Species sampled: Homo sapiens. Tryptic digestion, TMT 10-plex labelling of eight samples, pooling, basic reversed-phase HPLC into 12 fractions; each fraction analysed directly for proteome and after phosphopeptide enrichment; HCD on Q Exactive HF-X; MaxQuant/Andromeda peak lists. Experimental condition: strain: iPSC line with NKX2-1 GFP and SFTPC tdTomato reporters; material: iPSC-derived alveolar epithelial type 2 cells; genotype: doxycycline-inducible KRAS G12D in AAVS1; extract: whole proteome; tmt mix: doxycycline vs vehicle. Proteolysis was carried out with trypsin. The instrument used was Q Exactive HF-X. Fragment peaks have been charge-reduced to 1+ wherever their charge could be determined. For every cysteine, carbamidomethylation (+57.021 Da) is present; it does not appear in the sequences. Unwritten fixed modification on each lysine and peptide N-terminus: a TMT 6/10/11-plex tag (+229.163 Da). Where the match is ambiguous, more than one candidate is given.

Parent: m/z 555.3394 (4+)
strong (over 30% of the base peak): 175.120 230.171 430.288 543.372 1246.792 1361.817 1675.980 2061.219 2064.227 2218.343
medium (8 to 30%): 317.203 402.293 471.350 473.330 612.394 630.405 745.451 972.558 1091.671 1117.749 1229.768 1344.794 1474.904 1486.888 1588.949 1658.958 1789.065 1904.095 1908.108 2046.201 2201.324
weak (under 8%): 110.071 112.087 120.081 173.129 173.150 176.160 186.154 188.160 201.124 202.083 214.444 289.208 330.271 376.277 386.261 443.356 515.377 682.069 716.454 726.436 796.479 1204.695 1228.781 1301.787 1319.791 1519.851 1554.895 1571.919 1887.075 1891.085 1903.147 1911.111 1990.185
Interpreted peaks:
175.120	y1 +R
1117.749	y5
1246.792	y6 +E
1361.817	y7 +D
1474.904	y8 +L
1588.949	y9 +N
1675.980	y10 +S
1789.065	y11 +L
317.203	b1 +S
430.288	b2 +L
543.372	b3 +L
630.405	b4 +S
972.558	b7 +NLD
1228.781	y6-H2O
1229.768	y6-NH3
1344.794	y7-NH3
1571.919	y9-NH3
1658.958	y10-NH3
612.394	b4-H2O
726.436	b5-H2O
289.208	a1
402.293	a2
515.377	a3
2218.343	parent
173.129	int. LS-CO
201.124	int. LS
202.083	int. SN
112.087	immonium R-NH3
230.171	tag ion
Peptide call: SLLSNLDEVKKER (prob. 0.99)
Modified residues: only the fixed ones
Formula: C89[13C]12H175N22[15N]3O29
Precursor error: -0.7 ppm
Explained intensity: 67%
Bond coverage: 9 of 12
Protein: Programmed cell death 6-interacting protein (PDCD6IP, Q8WUM4)
Order not shown by the fragments: V9-E12